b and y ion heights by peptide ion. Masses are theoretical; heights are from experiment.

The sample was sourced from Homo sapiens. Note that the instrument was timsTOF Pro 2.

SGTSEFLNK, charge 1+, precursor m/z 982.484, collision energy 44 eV
374.240: 61% = y3
462.183: 66% = b5
521.308: 54% = y4
609.251: 71% = b6
650.351: 54% = y5
836.378: 100% = b8
895.452: 53% = y8

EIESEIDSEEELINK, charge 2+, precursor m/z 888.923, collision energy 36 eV
261.156: 60% = y2
372.177: 100% = b3
374.240: 40% = y3
459.209: 56% = b4
487.324: 40% = y4
588.251: 61% = b5
616.366: 74% = y5
701.335: 72% = b6
745.409: 48% = y6
816.362: 20% = b7
874.452: 29% = y7
961.484: 39% = y8
1076.511: 93% = y9
1161.479: 27% = b10
1189.595: 17% = y10
1290.522: 37% = b11
1318.637: 31% = y11
1534.712: 20% = y13

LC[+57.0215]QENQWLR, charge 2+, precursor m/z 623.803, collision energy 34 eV
274.122: 23% = b2
288.203: 19% = y2
402.181: 15% = b3
474.282: 50% = y3
531.223: 39% = b4
602.341: 51% = y4
716.384: 47% = y5
773.325: 17% = b6
845.426: 43% = y6
973.485: 100% = y7
1072.488: 8% = b8
1133.516: 6% = y8

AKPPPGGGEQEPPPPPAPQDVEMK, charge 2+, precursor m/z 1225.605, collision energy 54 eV
621.291: 42% = y5
846.403: 41% = y7
1014.492: 100% = y9
1111.545: 30% = y10
1242.611: 38% = b13
1402.703: 17% = y13

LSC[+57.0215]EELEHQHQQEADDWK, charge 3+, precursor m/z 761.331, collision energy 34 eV
333.192: 43% = y2
448.219: 60% = y3
490.197: 95% = b4
510.225: 98% = y8^2+
563.246: 55% = y4
634.283: 37% = y5
711.313: 91% = y11^2+
732.323: 46% = b6
760.333: 58% = b12^2+
763.326: 53% = y6
832.377: 55% = y13^2+
891.384: 47% = y7
896.898: 69% = y14^2+
961.419: 51% = y15^2+
975.400: 51% = b16^2+
1019.443: 16% = y8
1041.435: 100% = y16^2+
1068.440: 66% = b17^2+
1084.951: 42% = y17^2+
1263.542: 17% = b10

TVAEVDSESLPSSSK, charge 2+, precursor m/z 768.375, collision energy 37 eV
272.160: 71% = b3
321.177: 71% = y3
401.203: 26% = b4
500.271: 59% = b5
505.262: 76% = y5
615.298: 43% = b6
618.346: 96% = y6
705.378: 51% = y7
834.420: 57% = y8
921.452: 53% = y9
1036.479: 100% = y10
1135.548: 60% = y11
1264.590: 22% = y12
1335.627: 34% = y13

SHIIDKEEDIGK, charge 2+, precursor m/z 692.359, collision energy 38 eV
317.218: 26% = y3
338.182: 67% = b3
561.288: 22% = y5
566.293: 32% = b5
690.330: 45% = y6
694.388: 38% = b6
818.425: 100% = y7
933.452: 31% = y8
952.473: 26% = b8
1046.536: 36% = y9
1067.500: 25% = b9
1159.620: 17% = y10
1237.606: 36% = b11